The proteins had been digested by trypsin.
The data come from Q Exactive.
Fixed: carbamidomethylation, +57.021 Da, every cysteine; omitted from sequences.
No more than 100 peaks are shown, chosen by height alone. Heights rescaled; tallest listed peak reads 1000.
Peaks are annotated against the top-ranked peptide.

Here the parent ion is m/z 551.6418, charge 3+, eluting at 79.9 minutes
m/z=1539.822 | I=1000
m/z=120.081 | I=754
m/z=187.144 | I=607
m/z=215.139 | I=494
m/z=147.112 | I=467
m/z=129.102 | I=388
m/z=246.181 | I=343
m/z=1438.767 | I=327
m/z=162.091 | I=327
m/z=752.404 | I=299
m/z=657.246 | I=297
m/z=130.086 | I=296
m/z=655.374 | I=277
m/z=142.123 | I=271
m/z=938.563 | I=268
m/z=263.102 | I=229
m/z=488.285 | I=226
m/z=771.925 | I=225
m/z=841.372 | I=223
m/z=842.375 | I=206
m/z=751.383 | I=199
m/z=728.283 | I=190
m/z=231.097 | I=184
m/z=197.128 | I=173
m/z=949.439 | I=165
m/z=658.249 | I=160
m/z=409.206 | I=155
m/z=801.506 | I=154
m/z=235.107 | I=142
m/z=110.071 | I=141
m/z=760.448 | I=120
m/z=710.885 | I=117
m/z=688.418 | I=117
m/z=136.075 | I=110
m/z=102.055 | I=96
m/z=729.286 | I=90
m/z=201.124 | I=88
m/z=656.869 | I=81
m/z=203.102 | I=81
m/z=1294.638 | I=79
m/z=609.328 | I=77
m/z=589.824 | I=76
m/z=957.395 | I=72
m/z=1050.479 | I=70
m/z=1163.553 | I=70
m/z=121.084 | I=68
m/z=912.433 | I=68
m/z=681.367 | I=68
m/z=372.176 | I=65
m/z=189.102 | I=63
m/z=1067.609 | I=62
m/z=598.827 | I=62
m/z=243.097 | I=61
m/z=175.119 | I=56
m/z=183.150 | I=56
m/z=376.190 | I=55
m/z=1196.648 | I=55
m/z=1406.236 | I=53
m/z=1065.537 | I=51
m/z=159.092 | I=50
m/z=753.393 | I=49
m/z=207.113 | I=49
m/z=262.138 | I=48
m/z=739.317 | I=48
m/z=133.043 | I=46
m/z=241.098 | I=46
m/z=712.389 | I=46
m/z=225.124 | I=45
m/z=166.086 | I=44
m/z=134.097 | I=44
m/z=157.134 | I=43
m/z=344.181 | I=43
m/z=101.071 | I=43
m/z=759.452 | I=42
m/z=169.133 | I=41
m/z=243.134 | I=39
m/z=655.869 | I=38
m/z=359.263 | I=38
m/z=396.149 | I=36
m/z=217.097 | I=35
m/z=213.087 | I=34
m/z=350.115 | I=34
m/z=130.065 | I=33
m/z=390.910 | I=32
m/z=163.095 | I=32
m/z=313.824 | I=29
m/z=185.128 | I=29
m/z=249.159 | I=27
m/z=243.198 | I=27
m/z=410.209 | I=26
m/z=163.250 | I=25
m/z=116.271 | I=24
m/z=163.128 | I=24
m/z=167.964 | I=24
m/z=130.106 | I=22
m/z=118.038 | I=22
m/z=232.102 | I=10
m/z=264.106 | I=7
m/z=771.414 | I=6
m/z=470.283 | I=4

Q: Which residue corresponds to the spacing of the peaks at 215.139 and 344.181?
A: A residue mass of 129.043, that of glutamate (E), matches the observed gap of 129.042.

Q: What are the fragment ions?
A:
102.055 → imm. E
110.071 → imm. H
129.102 → y1-H2O
130.086 → y1-NH3
130.106 → y1-H2O iso1
147.112 → y1
187.144 → a2
197.128 → b2-H2O
201.124 → internal SL
203.102 → internal TE-CO
213.087 → internal TE-H2O
215.139 → b2
225.124 → internal EL-H2O
231.097 → internal TE
232.102 → internal TE iso1
243.134 → internal EL
246.181 → y2
344.181 → b3
359.263 → y3
372.176 → internal ELE
396.149 → internal EEH
589.824 → y10-H2O 2+
598.827 → y10 2+
655.374 → y11 2+
688.418 → y6
710.885 → y12-H2O 2+
801.506 → y7
938.563 → y8
1067.609 → y9
1163.553 → b10-H2O
1196.648 → y10
1294.638 → b11
1438.767 → y12
1539.822 → y13

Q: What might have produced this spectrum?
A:
* ITELEEHIESLIVK (99%)

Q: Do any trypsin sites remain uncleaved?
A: It has none.

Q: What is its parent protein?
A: Paramyosin, long form (Prm, P35415), residues 326 to 339.